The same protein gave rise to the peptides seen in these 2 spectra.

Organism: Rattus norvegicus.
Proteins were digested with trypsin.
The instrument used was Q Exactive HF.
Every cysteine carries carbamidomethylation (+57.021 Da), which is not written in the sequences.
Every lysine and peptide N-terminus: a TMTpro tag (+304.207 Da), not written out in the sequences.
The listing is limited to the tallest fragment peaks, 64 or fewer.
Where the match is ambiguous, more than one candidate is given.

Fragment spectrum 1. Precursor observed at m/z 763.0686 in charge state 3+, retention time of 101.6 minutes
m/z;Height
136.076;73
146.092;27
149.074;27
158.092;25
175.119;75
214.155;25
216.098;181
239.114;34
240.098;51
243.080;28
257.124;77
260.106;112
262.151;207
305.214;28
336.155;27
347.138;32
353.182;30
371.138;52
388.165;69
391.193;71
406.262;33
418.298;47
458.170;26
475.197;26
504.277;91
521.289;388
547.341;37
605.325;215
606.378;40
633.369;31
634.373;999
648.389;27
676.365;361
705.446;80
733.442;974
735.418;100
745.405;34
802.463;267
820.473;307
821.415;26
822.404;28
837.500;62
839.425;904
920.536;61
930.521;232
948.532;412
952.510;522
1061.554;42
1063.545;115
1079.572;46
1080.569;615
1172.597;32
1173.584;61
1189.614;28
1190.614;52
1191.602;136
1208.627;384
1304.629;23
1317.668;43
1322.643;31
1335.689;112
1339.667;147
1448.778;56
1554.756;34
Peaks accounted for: 175.119 [y1 +R], 262.151 [y2 +S], 391.193 [y3 +E], 504.277 [y4 +L], 605.325 [y5 +T], 676.365 [y6 +A], 839.425 [y7 +Y], 952.510 [y8 +L], 1080.569 [y9 +Q], 1208.627 [y10 +Q], 1339.667 [y11 +M], 1554.756 [y13 +SQ], 406.262 [b1 +T], 521.289 [b2 +D], 634.373 [b3 +L], 733.442 [b4 +V], 820.473 [b5 +S], 948.532 [b6 +Q], 1079.572 [b7 +M], 1335.689 [b9 +QQ], 1448.778 [b10 +L], 158.092 [y1-NH3], 821.415 [y7-H2O], 822.404 [y7-NH3], 1063.545 [y9-NH3], 1191.602 [y10-NH3], 1322.643 [y11-NH3], 802.463 [b5-H2O], 930.521 [b6-H2O], 1061.554 [b7-H2O], 1189.614 [b8-H2O], 1190.614 [b8-NH3], 1317.668 [b9-H2O], 606.378 [a3], 705.446 [a4], 920.536 [a6], 216.098 [int(SQ)], 257.124 [int(QQ)], 260.106 [int(QM)], 336.155 [int(YAT)], 347.138 [int(SQM)], 388.165 [int(QMQ)], 475.197 [int(SQMQ)], 136.076 [imm Y], 305.214 [tag ion]
Call: TDLVSQMQQLYATLESR (99%)

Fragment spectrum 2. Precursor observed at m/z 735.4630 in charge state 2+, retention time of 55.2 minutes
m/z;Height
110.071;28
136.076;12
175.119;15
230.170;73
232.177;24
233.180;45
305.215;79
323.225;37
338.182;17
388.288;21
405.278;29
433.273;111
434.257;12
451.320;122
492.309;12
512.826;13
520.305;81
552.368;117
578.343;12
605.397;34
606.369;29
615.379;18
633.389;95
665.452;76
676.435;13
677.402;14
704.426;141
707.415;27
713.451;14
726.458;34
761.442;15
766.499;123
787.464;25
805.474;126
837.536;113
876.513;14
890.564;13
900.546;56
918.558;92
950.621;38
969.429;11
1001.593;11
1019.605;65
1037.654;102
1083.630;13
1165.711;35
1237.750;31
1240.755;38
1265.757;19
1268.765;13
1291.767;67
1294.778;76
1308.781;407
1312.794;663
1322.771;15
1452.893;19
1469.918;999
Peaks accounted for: 451.320 [y1 +K], 552.368 [y2 +T], 665.452 [y3 +L], 766.499 [y4 +T], 837.536 [y5 +A], 950.621 [y6 +L], 1037.654 [y7 +S], 433.273 [b1 +Q], 520.305 [b2 +S], 633.389 [b3 +L], 704.426 [b4 +A], 805.474 [b5 +T], 918.558 [b6 +L], 1019.605 [b7 +T], 615.379 [b3-H2O], 787.464 [b5-H2O], 900.546 [b6-H2O], 1001.593 [b7-H2O], 405.278 [a1], 492.309 [a2], 605.397 [a3], 676.435 [a4], 890.564 [a6], 726.458 [precursor-H2O^2], 1469.918 [precursor], 305.215 [tag ion]
Call: QSLATLTK (99%)

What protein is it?
Kazrin (Kazn, Q5FWS6).

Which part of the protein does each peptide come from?
TDLVSQMQQLYATLESR (158-174), QSLATLTK (250-257).

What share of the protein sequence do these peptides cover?
Residue count: 25 covered of 780 total (3%).